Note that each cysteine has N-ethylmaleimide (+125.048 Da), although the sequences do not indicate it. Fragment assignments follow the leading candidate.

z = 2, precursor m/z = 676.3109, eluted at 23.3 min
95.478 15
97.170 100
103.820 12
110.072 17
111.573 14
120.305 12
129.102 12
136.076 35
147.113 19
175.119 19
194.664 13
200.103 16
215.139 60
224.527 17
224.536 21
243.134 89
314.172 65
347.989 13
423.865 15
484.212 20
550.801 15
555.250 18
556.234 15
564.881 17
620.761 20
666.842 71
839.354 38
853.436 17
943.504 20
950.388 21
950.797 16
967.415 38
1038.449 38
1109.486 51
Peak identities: b2 at 243.134, b3 at 314.172, a2 at 215.139, y11 at 1109.486, y10 at 1038.449, y8 at 839.354, y9 at 967.415, y9-17 at 950.388, y9^2+ at 484.212, y1 at 147.113, y11^2+ at 555.250, internal-AQ at 200.103, y1-18 at 129.102
Leading candidate: LEAAQEM[Oxidation]SGNTGK
Est. probability: 90%
Modifications: oxidation on M7; Monoisotopic mass: 1350.6085 Da; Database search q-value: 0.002; Protein match: Connector of kinase to AP-1, isoform E (Cka, D3DML3); Position in protein: 622-634; Protein's organism: Drosophila melanogaster; Observed mass: 1350.607 Da; Order not fixed by the main ion series: L1-E2, E6-G12

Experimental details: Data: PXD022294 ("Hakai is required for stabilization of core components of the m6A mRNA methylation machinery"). The sample comes from Drosophila melanogaster. The sample: strain: S2R+; material: cells; genotype: control knockdown (lacZ dsRNA). Peptides were generated by digestion with trypsin. Recorded with HCD fragmentation (instrument: Q Exactive Plus).